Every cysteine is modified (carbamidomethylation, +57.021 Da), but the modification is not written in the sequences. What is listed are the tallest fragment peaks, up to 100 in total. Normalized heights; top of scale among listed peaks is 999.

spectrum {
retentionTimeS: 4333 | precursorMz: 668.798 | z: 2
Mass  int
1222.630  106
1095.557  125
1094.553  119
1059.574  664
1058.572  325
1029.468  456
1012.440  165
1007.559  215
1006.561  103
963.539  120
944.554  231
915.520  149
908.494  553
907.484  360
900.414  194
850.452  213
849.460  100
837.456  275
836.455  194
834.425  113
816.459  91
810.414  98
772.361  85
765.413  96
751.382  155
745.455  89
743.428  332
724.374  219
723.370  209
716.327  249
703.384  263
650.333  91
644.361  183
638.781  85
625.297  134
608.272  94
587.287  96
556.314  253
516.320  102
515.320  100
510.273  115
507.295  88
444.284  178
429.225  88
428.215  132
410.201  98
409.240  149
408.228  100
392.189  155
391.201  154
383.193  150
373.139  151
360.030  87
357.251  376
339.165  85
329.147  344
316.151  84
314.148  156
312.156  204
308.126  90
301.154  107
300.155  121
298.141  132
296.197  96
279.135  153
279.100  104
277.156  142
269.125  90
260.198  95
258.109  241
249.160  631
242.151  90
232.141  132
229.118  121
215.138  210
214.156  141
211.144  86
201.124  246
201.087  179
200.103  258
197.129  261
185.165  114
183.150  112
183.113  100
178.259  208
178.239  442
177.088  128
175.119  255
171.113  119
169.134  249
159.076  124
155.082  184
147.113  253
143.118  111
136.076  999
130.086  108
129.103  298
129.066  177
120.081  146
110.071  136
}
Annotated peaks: 177.088 [y2 +AS] | 308.126 [y3 +M] | 200.103 [b3 +AAG] | 314.148 [b4 +N] | 510.273 [b6 +PV] | 625.297 [b7 +D] | 772.361 [b8 +F] | 900.414 [b9 +Q] | 1029.468 [b10 +E] | 159.076 [y2-H2O] | 608.272 [b7-NH3] | 1012.440 [b10-NH3] | 120.081 [imm. F]
Putative IDs:
* AAGNPVDFQEMAS (fairly high, 90%)
Modifications: none
Theoretical neutral mass: 1335.5765 Da
Neutral mass: 1335.581 Da

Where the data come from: The sample is from Moorella thermoacetica ATCC 39073. Sample conditions: strain: ATCC 39073. The proteins had been digested by trypsin. Acquired on Orbitrap Fusion Lumos with HCD.